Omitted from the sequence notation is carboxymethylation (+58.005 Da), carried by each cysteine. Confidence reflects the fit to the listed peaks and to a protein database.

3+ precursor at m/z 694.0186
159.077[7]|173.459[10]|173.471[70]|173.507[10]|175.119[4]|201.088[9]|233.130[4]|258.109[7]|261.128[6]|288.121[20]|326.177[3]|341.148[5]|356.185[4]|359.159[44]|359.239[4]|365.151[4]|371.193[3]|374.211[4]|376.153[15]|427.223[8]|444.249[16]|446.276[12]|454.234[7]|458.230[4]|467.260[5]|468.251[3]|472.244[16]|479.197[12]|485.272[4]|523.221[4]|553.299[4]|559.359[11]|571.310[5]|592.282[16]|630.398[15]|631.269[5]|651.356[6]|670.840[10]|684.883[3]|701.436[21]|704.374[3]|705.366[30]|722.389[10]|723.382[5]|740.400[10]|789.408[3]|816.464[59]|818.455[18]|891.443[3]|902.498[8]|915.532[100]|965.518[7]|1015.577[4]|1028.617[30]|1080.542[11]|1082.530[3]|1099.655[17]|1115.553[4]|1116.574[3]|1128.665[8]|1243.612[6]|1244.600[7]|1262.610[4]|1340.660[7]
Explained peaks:
365.151	y3
376.153	internal PYD
467.260	b5-H2O
468.251	b5-NH3
479.197	y4
485.272	b5
523.221	internal PYDF
592.282	y5
651.356	b7-H2O
670.840	y11++
705.366	y6
722.389	b8-H2O
723.382	b8-NH3
740.400	b8
789.408	y14-H2O++
818.455	y7
965.518	y8
1080.542	y9
1115.553	b11
1243.612	y10
1244.600	b12-H2O
1262.610	b12
1340.660	y11
First choice: QALATPSAPYDFILLNCGK
Assignment confidence: 99%
Could also be: nothing close
Chemical formula: C94H146N22O29S
Precursor mass error: -0.3 ppm
Cleavages seen: 10 of 18
Measured neutral mass: 2079.034 Da
Order not shown by the fragments: Q1-T5, P6-A8, C17-K19
Another precursor seems to contribute: TGEAIVDAALSALR [z=2] - b2 159.077, y1 175.119, b3 288.121, b4 359.159, y4 446.276, b5 472.244, y5 559.359, b6 571.310, y6 630.398, y7 701.436, y8 816.464, y9 915.532, y10 1028.617, y11 1099.655

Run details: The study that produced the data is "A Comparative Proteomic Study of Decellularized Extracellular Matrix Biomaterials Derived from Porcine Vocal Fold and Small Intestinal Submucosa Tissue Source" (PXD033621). The biological material was derived from Sus scrofa. Sample conditions: material: vocal fold; treatment: native (not decellularized). Protein digestion was performed with trypsin. The spectra were recorded on Orbitrap Fusion.